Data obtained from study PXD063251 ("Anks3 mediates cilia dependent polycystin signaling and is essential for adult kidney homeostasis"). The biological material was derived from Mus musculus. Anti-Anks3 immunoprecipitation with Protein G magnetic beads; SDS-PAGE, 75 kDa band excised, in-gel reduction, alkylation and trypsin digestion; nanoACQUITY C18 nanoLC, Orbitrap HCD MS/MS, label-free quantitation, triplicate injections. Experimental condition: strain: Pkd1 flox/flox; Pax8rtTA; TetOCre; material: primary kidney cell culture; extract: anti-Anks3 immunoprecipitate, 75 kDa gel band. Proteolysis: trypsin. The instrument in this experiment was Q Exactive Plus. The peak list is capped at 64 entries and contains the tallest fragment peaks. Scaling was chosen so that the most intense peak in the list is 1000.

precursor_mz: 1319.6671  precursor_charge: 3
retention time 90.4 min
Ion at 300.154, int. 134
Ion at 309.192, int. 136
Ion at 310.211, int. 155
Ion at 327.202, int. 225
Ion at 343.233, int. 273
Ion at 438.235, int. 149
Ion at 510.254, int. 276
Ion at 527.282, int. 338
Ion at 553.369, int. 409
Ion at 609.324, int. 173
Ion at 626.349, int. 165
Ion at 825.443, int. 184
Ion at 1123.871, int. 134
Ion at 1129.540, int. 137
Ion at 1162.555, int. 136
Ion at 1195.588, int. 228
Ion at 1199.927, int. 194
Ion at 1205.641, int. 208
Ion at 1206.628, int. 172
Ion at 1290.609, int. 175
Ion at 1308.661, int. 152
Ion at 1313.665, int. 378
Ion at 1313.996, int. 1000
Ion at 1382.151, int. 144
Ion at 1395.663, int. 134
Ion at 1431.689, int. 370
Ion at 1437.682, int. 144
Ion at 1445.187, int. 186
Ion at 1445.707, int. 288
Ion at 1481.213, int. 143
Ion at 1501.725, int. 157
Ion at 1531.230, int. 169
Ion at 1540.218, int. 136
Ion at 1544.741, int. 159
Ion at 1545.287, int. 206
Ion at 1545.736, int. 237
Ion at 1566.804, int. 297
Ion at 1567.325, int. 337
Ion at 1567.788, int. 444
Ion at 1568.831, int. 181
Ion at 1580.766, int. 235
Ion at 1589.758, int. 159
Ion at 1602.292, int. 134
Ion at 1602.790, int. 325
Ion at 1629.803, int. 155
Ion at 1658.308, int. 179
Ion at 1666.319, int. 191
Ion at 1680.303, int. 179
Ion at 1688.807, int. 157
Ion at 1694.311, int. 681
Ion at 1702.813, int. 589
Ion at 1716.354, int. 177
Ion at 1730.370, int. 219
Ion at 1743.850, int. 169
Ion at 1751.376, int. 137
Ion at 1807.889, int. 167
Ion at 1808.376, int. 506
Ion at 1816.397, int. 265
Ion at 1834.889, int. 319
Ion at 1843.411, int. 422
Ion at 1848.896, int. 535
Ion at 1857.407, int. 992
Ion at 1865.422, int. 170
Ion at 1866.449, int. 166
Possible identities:
1. QVVEAVQAPVQERPEAEEERDSLGPEQTSSQPLVPK (prob. 0.90)
PTMs: none | Elemental formula: C168H274N48O62 | Calculated mass: 3955.9763 Da | Bonds covered: 11 of 35 | Protein match: Ladinin-1 (Lad1, P57016) | Position in protein: 98-133 | Taxon: Mus musculus
Identified fragments: precursor-NH3^3+ 1313.996; b34^2+ 1857.407; b31-NH3^2+ 1694.311; b31^2+ 1702.813; b34-NH3^2+ 1848.896; b33^2+ isotope 1808.376; y5 553.369; precursor-H2O^3+ 1313.665; b5 527.282; y29^2+ isotope 1602.790; b5-NH3 510.254; y3 343.233; b21^2+ 1195.588; b3 327.202; y30^2+ 1666.319; b8 825.443; b6-NH3 609.324; y34^2+ 1865.422; b33^2+ 1807.889; b6 626.349; int. PLV 310.211; b4-H2O 438.235; y32^2+ 1751.376; b3-H2O 309.192; int. VEA 300.154; y29^2+ 1602.292; y25-H2O^2+ 1395.663